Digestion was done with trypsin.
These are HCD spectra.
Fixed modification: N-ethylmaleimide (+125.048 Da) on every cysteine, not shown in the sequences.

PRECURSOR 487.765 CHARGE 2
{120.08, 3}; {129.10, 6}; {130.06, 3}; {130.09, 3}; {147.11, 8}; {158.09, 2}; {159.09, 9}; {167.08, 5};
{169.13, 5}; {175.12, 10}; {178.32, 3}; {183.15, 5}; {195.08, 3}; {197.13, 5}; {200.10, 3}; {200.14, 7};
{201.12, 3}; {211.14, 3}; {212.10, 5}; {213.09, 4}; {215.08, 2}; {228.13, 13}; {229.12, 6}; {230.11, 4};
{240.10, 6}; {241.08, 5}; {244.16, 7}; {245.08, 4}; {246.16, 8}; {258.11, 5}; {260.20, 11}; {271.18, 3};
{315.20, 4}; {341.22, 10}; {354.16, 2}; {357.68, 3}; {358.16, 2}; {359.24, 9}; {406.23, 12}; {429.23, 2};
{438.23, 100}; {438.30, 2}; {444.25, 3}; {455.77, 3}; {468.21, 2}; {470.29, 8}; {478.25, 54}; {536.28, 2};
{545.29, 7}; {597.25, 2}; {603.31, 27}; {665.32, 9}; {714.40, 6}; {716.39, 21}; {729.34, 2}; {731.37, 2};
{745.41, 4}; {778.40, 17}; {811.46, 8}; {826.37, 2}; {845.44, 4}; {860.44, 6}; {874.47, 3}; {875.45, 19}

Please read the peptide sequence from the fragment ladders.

The precursor, m/z 487.765 with charge state 2+, has neutral mass 973.515 Da.

y ions: C-terminus first, starting mass water plus a proton (19.018):
y1 147.11: +128.09 = K
y(n) 536.28: +389.17 = an unresolved gap
y(n) 665.32: +129.04 = E
y(n) 778.40: +113.08 = L/I
y(n) 875.45: +97.05 = P
The whole peptide (MH+) lies 99.07 above the last y ion, matching V

So far the sequence reads VPLE[389.17 Da]K, with masses in place of the unread parts. Leu and Ile weigh the same, so both are written L.

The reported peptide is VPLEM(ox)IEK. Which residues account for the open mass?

- M(ox)IE: calculated 389.162, observed 389.17
The peptide's calculated mass is 973.515 Da.

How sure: 98%
Assigned peaks: 129.10 [y1-H2O], 130.09 [y1-NH3], 147.11 [y1], 169.13 [a2], 197.13 [b2], 406.23 [y7-CH4SO^2], 429.23 [y7-H2O^2], 438.23 [y7^2], 455.77 [precursor-CH4SO^2], 536.28 [y4], 665.32 [y5], 714.40 [y6-CH4SO], 729.34 [internal PLEM(ox)IE], 778.40 [y6], 811.46 [y7-CH4SO], 875.45 [y7]
Likely also present: QELDELAR [z=2] - 175.12 [y1], 246.16 [y2], 258.11 [b2], 359.24 [y3], 603.31 [y5], 716.39 [y6], 845.44 [y7]